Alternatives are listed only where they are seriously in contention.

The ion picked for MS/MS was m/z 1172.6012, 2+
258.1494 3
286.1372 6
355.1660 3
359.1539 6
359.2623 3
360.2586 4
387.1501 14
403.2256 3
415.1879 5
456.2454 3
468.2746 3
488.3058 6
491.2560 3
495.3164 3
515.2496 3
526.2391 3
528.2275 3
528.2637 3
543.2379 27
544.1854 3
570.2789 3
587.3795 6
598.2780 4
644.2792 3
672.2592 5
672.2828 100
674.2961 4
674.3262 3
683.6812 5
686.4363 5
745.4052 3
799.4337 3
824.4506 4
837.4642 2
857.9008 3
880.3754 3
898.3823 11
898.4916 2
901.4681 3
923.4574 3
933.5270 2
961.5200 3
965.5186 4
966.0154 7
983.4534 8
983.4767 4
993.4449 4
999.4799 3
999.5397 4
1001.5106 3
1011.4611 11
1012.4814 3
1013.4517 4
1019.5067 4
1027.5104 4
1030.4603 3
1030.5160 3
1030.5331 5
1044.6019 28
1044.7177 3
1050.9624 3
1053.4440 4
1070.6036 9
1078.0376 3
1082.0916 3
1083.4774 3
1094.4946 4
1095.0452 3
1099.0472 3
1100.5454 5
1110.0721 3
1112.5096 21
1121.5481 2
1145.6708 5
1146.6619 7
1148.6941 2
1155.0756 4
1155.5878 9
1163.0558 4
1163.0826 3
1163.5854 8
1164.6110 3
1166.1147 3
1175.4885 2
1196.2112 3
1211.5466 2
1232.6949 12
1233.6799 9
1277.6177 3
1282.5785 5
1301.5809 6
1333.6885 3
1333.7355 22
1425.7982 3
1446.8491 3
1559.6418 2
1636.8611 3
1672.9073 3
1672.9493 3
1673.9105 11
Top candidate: [+57.0215]-VEEQEPELTSTPNFVVEVIK (confidence 75%)
Peak labels: 258.1494 a2; 286.1372 b2; 359.2623 y3; 387.1501 internal EEQ; 415.1879 b3; 488.3058 y4; 528.2637 internal PELTS; 543.2379 b4; 587.3795 y5; 672.2828 b5; 686.4363 y6; 880.3754 b7-H2O; 898.3823 b7; 901.4681 y16++; 965.5186 y17++; 966.0154 y17++ M+1; 993.4449 b8-H2O; 1011.4611 b8; 1044.6019 y9; 1094.4946 b9-H2O; 1112.5096 b9; 1145.6708 y10; 1163.5854 precursor-H2O++; 1232.6949 y11; 1282.5785 b11-H2O; 1333.7355 y12; 1446.8491 y13; 1672.9073 y15

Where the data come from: Species sampled: Homo sapiens. Experimental condition: strain: FreeStyle 293-F; material: cells; treatment: GIP (1-42); dose: 1 µM; time: 10 min. Proteins were cut into peptides with trypsin.